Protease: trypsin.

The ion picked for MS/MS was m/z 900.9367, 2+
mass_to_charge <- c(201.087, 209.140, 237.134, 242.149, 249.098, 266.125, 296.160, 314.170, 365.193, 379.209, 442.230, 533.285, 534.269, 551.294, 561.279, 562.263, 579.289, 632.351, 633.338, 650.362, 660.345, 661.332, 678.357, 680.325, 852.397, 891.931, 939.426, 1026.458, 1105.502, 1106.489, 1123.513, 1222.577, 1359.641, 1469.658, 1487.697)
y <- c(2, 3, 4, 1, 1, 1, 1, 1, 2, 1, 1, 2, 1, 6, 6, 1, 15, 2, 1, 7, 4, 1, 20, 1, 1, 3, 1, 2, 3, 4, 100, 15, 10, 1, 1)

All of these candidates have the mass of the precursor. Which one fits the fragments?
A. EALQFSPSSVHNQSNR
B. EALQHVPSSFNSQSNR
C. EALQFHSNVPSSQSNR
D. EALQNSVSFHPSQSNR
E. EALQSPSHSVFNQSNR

Candidate B. Matched b and y fragment ions: 6 for A, 14 for B, 6 for C, 6 for D and 6 for E.

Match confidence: very strong
Interpreted peaks: 201.087 -> b2; 209.140 -> HV-CO internal; 237.134 -> HV internal; 242.149 -> LQ internal; 266.125 -> QH internal; 296.160 -> b3-H2O; 314.170 -> b3; 365.193 -> QHV internal; 379.209 -> LQH internal; 442.230 -> b4; 551.294 -> a5; 561.279 -> b5-H2O; 562.263 -> y10++; 579.289 -> b5; 650.362 -> a6; 660.345 -> b6-H2O; 661.332 -> b6-NH3; 678.357 -> b6; 680.325 -> y12++; 852.397 -> y7; 891.931 -> precursor-H2O++; 939.426 -> y8; 1026.458 -> y9; 1105.502 -> y10-H2O; 1106.489 -> y10-NH3; 1123.513 -> y10; 1222.577 -> y11; 1359.641 -> y12; 1487.697 -> y13